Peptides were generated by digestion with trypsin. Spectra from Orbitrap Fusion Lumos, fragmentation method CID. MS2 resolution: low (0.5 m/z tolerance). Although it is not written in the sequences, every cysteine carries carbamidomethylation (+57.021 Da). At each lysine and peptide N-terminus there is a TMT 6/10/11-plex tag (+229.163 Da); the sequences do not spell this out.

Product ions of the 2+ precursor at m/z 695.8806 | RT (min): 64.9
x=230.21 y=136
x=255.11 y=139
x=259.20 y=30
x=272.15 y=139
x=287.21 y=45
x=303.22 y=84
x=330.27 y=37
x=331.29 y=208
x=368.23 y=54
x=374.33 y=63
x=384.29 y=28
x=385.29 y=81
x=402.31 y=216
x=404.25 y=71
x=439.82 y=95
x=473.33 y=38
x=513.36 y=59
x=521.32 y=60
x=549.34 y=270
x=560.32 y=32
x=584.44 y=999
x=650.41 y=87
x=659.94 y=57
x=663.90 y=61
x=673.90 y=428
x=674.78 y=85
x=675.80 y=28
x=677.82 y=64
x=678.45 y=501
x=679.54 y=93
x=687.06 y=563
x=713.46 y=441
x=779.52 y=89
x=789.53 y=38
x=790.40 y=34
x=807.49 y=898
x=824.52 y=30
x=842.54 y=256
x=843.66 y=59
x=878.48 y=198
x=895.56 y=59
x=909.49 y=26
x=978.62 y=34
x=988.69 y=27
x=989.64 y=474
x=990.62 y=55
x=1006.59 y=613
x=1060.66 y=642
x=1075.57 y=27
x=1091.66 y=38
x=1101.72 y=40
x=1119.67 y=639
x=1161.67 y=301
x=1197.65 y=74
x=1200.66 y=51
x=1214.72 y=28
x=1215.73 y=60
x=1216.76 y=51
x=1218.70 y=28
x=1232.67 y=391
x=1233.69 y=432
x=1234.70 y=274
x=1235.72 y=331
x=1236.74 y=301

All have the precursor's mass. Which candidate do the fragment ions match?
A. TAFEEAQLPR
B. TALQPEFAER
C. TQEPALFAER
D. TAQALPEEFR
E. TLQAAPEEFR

(A)

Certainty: secure, 99%
Fragment assignments: 272.15: y2, 385.29: y3, 513.36: y4, 584.44: y5, 713.46: y6, 842.54: y7, 989.64: y8, 1060.66: y9, 331.29: b1, 402.31: b2, 549.34: b3, 678.45: b4, 807.49: b5, 878.48: b6, 1006.59: b7, 1119.67: b8, 1216.76: b9, 368.23: y3-NH3, 824.52: y7-H2O, 384.29: b2-H2O, 789.53: b5-H2O, 988.69: b7-H2O, 1101.72: b8-H2O, 303.22: a1, 374.33: a2, 521.32: a3, 650.41: a4, 779.52: a5, 978.62: a7, 1091.66: a8, 687.06: p-H2O^2, 679.54: b4 iso1, 843.66: y7 iso1, 990.62: y8 iso1